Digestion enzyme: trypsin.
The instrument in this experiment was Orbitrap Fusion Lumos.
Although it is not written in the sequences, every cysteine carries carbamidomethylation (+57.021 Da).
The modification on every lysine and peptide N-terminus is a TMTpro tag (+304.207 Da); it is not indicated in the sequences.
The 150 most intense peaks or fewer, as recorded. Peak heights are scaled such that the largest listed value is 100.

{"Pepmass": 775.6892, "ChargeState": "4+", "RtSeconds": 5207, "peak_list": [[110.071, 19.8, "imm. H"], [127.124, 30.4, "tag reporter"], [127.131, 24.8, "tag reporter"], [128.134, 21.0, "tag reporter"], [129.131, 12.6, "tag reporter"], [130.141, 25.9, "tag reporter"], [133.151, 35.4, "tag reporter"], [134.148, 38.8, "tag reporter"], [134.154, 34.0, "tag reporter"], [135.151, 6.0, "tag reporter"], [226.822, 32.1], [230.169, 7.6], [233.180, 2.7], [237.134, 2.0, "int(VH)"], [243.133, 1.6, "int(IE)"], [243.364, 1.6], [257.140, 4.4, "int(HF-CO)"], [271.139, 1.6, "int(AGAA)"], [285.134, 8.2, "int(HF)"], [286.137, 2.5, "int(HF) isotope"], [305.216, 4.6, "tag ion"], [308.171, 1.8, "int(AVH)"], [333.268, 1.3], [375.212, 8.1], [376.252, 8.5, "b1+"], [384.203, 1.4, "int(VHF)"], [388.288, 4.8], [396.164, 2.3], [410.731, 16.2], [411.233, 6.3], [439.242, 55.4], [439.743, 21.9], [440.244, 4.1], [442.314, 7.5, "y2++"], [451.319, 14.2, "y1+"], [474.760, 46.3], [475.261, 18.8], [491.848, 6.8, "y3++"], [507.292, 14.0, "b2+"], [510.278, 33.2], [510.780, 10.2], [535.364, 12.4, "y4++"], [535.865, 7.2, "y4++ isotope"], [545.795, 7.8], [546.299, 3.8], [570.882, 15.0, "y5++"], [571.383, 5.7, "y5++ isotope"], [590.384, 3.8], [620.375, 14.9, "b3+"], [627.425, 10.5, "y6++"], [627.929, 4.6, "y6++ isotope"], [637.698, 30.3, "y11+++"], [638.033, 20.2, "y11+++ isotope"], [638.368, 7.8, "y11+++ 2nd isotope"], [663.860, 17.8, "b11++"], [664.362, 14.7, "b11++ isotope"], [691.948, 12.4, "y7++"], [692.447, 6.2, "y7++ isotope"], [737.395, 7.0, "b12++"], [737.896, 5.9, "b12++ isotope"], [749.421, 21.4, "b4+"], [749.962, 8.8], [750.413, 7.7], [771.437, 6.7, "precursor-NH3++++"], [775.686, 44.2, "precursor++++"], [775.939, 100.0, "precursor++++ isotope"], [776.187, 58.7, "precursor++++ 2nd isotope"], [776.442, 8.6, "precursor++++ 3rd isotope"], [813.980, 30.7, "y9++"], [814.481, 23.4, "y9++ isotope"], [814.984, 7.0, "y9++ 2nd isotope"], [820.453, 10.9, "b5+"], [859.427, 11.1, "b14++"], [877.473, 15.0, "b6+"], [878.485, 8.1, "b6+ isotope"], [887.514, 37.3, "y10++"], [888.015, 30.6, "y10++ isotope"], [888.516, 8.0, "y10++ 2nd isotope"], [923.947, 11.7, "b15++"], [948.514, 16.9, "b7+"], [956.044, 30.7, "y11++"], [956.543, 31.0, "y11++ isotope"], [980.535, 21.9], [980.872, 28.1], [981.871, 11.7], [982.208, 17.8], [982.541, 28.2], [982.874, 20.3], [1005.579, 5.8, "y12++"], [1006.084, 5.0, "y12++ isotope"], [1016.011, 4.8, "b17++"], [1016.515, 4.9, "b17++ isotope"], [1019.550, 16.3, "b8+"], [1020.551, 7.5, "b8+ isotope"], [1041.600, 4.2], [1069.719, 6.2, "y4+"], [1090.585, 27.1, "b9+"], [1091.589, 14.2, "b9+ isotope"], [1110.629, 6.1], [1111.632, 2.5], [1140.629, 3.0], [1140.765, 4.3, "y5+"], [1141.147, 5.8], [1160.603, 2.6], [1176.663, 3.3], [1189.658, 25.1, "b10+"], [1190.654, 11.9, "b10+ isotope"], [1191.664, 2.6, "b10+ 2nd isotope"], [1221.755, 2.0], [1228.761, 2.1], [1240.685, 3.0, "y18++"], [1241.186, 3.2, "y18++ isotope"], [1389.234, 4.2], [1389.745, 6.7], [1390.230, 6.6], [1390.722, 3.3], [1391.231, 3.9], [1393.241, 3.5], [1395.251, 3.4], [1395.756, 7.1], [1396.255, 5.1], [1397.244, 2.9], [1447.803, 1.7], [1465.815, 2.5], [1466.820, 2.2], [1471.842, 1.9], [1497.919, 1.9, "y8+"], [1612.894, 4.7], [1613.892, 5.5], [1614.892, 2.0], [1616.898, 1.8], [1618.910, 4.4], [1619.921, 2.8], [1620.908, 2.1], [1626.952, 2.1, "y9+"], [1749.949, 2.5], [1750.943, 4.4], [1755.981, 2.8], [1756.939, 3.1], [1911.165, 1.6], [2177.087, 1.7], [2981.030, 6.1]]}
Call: AMIEAGAAAVHFEDQ[+0.9840]LASVKK [0.99]
Modifications: deamidation on Q15
Elemental formula: C120[13C]21H230N28[15N]6O40S
Error: +0.7 ppm
Matched intensity: 68%
Bonds covered: 20 of 20
Precursor neutral mass: 3098.728 Da
Order not fixed by the main ion series: none